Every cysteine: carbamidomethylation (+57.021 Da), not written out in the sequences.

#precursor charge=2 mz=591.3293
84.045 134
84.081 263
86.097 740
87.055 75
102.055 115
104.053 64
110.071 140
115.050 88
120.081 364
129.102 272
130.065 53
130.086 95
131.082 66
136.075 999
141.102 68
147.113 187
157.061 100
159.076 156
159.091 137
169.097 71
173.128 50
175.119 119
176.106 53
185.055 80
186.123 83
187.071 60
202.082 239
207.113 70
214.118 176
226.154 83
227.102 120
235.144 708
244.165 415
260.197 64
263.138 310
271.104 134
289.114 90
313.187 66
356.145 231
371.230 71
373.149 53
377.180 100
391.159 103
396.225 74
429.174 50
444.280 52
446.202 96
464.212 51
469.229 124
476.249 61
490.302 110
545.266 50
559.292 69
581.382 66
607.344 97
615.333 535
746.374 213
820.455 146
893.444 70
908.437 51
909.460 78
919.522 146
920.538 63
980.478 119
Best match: VYVNVYSIPK, 99%
Chemical formula: C57H88N12O15
Calculated mass: 1180.6492 Da
Share of listed intensity explained: 49%
Backbone bonds with an ion: 7 of 9
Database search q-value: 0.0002
Measured neutral mass: 1180.644 Da
Order taken from the database: V1-Y2, S7-I8
Identified fragments:
84.045 134 none
84.081 263 immonium K-NH3
86.097 740 immonium L/I
87.055 75 immonium N
102.055 115 none
104.053 64 none
110.071 140 none
115.050 88 none
120.081 364 none
129.102 272 y1-H2O
130.065 53 none
130.086 95 y1-NH3
131.082 66 none
136.075 999 immonium Y
141.102 68 none
147.113 187 y1
157.061 100 none
159.076 156 none
159.091 137 none
169.097 71 none
173.128 50 none
175.119 119 none
176.106 53 none
185.055 80 none
186.123 83 none
187.071 60 none
202.082 239 none
207.113 70 none
214.118 176 none
226.154 83 y2-H2O
227.102 120 none
235.144 708 a2
244.165 415 y2
260.197 64 none
263.138 310 b2
271.104 134 none
289.114 90 none
313.187 66 int(VNV)
356.145 231 none
371.230 71 none
373.149 53 none
377.180 100 int(YVN)
391.159 103 none
396.225 74 none
429.174 50 none
444.280 52 y4
446.202 96 none
464.212 51 int(NVYS)
469.229 124 none
476.249 61 b4
490.302 110 none
545.266 50 none
559.292 69 none
581.382 66 none
607.344 97 y5
615.333 535 none
746.374 213 none
820.455 146 y7
893.444 70 none
908.437 51 none
909.460 78 none
919.522 146 y8
920.538 63 none
980.478 119 none

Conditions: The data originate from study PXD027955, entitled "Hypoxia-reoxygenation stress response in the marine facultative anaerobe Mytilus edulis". The sample is from Mytilus edulis. Recorded for this sample: material: digestive gland mitochondria; extract: phosphoprotein enrichment; treatment: hypoxia-reoxygenation (10 min anoxia, 15 min reoxygenation). The protease used was trypsin. Source instrument: Q Exactive.